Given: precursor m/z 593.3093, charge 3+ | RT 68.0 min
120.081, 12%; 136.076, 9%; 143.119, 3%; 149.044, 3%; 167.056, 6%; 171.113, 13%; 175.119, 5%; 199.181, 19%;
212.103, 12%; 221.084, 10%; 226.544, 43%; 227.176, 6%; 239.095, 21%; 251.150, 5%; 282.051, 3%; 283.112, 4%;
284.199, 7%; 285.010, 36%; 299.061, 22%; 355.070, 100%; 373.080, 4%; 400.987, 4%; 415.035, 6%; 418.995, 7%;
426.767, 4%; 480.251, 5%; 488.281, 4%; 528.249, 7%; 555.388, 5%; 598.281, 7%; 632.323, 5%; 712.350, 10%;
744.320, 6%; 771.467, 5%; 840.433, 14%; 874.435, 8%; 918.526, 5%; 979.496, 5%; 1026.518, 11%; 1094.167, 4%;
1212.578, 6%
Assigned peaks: y1 = 175.119, a2 = 199.181, b2 = 227.176, b3 = 284.199, y4 = 488.281, y9-NH3++ = 598.281, y11++ = 712.350, y7 = 840.433, y8 = 1026.518, y9 = 1212.578
Top hit: LLGAPNWWNTHAIER
Confidence in the match: firm
Next best: none close
Modified residues: none
Calculated monoisotopic mass: 1776.9060 Da
Precursor mass error: +0.0 ppm
Intensity explained: 19%
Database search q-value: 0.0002
Neutral mass: 1776.906 Da
Residues whose order the peaks leave open: P5-N6, N9-H11, A12-E14

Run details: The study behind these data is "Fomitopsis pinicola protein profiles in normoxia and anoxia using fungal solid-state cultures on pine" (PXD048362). In terms of species, the sample is from Fomitopsis pinicola. Proteins were subjected to digestion with trypsin. Recorded on Orbitrap Exploris 480.